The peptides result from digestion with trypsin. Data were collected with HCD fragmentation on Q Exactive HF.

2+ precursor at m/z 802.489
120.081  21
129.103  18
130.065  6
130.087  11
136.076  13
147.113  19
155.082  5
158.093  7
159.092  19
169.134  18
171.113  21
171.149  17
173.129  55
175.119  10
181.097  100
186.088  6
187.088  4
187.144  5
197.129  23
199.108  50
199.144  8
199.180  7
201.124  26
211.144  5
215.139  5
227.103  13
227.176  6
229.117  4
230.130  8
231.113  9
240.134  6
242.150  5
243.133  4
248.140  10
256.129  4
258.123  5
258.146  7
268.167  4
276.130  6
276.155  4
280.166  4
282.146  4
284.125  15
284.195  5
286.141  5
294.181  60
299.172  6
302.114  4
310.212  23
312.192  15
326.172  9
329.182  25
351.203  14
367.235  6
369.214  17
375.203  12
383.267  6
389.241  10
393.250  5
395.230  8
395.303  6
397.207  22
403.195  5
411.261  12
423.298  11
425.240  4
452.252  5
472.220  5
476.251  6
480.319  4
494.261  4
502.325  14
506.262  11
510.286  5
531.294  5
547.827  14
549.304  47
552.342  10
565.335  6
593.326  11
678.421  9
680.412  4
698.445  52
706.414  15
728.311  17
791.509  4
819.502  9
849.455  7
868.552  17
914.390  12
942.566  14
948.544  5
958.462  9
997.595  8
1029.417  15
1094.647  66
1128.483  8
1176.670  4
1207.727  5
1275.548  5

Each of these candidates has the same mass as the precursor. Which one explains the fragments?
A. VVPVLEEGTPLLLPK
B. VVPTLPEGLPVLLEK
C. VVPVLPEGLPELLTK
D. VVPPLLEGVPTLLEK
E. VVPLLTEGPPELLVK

Candidate B. Per candidate, the matched b and y ions number 2 for A, 11 for B, 2 for C, 6 for D and 3 for E.

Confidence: confident, 99%
Peaks accounted for:
- 129.103: y1-H2O
- 130.087: y1-NH3
- 147.113: y1
- 171.149: a2
- 199.144: b2
- 258.146: y2-H2O
- 276.155: y2
- 389.241: y3
- 502.325: y4
- 547.827: y10(2+)
- 698.445: y6
- 868.552: y8
- 997.595: y9
- 1094.647: y10
- 1207.727: y11